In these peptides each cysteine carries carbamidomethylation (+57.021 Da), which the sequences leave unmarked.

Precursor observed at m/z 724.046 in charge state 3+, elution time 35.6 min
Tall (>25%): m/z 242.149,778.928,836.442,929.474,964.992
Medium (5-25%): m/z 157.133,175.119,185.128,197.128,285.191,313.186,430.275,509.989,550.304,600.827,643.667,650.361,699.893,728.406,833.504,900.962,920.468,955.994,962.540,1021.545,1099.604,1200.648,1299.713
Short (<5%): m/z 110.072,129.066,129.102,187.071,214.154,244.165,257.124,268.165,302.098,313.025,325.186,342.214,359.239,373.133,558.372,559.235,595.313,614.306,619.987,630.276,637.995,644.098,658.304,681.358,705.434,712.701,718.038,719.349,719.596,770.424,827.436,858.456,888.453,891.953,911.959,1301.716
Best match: GALAGEDTGVVTHEQFKAALR, probability 0.99
Chemical formula: C94H152N28O31
Matched intensity: 86%
Backbone bonds with an ion: 18 of 20
Protein: Serine/threonine-protein kinase PAK 6 (PAK6, Q9NQU5)
Protein positions: 375-395
Taxon: Homo sapiens
Residues the ladder does not order: G1-A2, A19-L20
Marked peaks: 110.072 is H immonium, 129.066 is b2, 157.133 is int AL-28, 175.119 is y1, 185.128 is int AL, 187.071 is int GE, 214.154 is a3, 242.149 is b3, 285.191 is a4, 302.098 is int GED, 313.186 is b4, 342.214 is y3-17, 359.239 is y3, 373.133 is int AGED, 430.275 is y4, 550.304 is y9(2+), 558.372 is y5, 600.827 is y10(2+), 643.667 is y18(3+), 650.361 is y11(2+), 681.358 is y19(3+), 699.893 is y12(2+), 705.434 is y6, 718.038 is p-18(3+), 728.406 is y13(2+), 778.928 is y14(2+), 827.436 is y15-18(2+), 833.504 is y7, 836.442 is y15(2+), 891.953 is y16-18(2+), 900.962 is y16(2+), 920.468 is y17-18(2+), 929.474 is y17(2+), 955.994 is y18-18(2+), 962.540 is y8, 964.992 is y18(2+), 1099.604 is y9, 1200.648 is y10, 1299.713 is y11

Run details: The sample was prepared from Homo sapiens. The proteins underwent trypsin digestion. Fragmented using HCD.